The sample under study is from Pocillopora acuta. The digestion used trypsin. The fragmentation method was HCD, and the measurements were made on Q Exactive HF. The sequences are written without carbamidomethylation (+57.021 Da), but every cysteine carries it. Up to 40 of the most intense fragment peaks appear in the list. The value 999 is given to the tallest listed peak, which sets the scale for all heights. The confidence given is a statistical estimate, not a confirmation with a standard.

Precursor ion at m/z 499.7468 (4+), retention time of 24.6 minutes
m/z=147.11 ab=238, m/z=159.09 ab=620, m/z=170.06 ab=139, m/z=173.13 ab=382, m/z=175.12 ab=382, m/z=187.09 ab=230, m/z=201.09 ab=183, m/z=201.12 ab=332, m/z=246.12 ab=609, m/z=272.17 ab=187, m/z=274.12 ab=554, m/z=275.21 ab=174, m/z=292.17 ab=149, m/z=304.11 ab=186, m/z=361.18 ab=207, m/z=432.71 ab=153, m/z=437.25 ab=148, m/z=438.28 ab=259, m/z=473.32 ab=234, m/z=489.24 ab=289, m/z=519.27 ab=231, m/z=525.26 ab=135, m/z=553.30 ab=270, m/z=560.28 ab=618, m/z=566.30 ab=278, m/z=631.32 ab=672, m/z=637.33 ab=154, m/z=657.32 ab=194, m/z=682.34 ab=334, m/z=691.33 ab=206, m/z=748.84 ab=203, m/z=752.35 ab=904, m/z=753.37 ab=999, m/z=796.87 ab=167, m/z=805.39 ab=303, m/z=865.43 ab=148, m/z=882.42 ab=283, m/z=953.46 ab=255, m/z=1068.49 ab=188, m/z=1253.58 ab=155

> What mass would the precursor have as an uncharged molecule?
That works out to 1994.958 Da: (m/z − 1.00728) × 4.

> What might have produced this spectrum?
ISWLDKNADAEAEDYKK
Confidence: 99%

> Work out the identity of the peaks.
147.11 = y1, 159.09 = Imm-W, 173.13 = a2, 201.09 = internal AE, 201.12 = b2, 246.12 = internal SW-CO, 274.12 = internal SW, 275.21 = y2, 292.17 = internal YK, 432.71 = y7-H2O++, 438.28 = y3, 553.30 = y4, 682.34 = y5, 691.33 = y12++, 748.84 = y13++, 753.37 = y6, 796.87 = y14-NH3++, 805.39 = y14++, 882.42 = y7, 953.46 = y8, 1068.49 = y9, 1253.58 = y11